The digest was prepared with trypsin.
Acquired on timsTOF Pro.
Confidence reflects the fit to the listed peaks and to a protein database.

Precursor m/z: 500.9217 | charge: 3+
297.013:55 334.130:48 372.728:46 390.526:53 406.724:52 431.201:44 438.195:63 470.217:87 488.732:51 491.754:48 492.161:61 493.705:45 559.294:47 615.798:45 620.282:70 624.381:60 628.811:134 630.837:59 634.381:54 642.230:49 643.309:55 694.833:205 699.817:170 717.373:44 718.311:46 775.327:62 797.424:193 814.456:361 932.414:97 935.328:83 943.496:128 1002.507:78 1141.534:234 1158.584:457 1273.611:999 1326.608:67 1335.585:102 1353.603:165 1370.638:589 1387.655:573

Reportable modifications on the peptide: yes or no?
No, none to report.

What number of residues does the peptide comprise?
13 residues long.

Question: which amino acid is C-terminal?
Residue: arginine (R).

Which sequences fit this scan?
LNDNTEPGRETVR
Confidence: 0.99

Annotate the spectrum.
{"y7-NH3": 797.424, "y7": 814.456, "y8": 943.496, "y10": 1158.584, "y11": 1273.611, "y12-NH3": 1370.638, "y12": 1387.655}